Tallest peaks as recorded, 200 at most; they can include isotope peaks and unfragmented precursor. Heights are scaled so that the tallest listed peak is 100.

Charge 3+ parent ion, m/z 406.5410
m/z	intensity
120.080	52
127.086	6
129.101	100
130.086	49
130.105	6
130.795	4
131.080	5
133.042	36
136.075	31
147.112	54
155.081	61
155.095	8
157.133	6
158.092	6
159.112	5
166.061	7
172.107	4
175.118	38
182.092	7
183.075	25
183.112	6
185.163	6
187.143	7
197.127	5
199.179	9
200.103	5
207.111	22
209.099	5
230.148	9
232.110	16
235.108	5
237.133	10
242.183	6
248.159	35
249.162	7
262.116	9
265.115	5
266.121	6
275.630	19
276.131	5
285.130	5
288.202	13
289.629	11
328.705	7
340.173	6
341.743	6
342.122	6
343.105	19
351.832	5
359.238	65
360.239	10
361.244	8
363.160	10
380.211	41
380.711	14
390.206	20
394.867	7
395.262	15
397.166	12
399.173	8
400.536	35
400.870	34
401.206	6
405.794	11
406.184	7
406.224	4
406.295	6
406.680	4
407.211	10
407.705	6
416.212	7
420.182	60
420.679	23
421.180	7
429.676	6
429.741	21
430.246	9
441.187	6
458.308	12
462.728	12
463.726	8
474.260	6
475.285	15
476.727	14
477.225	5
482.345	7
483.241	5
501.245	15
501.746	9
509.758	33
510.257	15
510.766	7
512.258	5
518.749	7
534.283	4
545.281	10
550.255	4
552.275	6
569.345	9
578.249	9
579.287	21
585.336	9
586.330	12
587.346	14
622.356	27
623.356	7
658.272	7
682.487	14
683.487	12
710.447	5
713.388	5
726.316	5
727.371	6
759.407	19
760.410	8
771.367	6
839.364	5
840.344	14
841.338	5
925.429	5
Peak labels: {"129.101": "y(1)-H2O", "420.182": "b(7)-H2O 2+", "147.112": "y(1)", "120.080": "imm. F", "130.086": "y(1)-NH3", "380.211": "y(6) 2+", "133.042": "imm. C(cam)", "400.536": "p-H2O 3+", "248.159": "y(2)", "400.870": "p-H2O 3+ M+1", "509.758": "y(8) 2+", "622.356": "y(5)", "183.075": "b(2)-NH3", "429.741": "y(7) 2+", "759.407": "y(6)", "343.105": "b(3)-NH3", "510.257": "y(8) 2+ M+1", "475.285": "y(4)", "501.245": "y(8)-NH3 2+", "380.711": "y(6) 2+ M+1", "476.727": "b(8)-H2O 2+", "840.344": "b(7)-NH3", "397.166": "int. C[Carbamidomethyl]VH", "289.629": "b(5)-H2O 2+", "363.160": "b(6)-H2O 2+", "237.133": "int. VH", "545.281": "y(9) 2+", "578.249": "b(5)-H2O", "230.148": "y(2)-H2O", "430.246": "y(7) 2+ M+1", "501.746": "y(8)-NH3 2+ M+1", "262.116": "int. FN", "760.410": "y(6) M+1", "399.173": "int. HFN", "182.092": "b(2)-H2O", "249.162": "y(2) M+1", "623.356": "y(5) M+1", "401.206": "p-H2O 3+ M+2", "342.122": "b(3)-H2O", "441.187": "b(4)-H2O", "340.173": "y(8) 3+", "130.105": "y(1)-H2O M+1", "477.225": "b(8)-H2O 2+ M+1", "512.258": "int. HFNI", "200.103": "b(2)", "839.364": "b(7)-H2O", "172.107": "a(2)"}
Peptide call: QAC[Carbamidomethyl]VHFNITK 99%
Bond coverage: 8 of 9
Organism: Caenorhabditis elegans
Precursor neutral mass: 1216.601 Da
Order not shown by the fragments: N7-I8

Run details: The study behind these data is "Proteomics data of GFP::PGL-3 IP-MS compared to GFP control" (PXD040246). The sample under study is from Caenorhabditis elegans. Recorded for this sample: material: embryos; treatment: heat stress (26 °C); extract: GFP-Trap immunoprecipitation. Protein cleavage by trypsin. Instrument: Orbitrap Exploris 480 (fragmentation by HCD).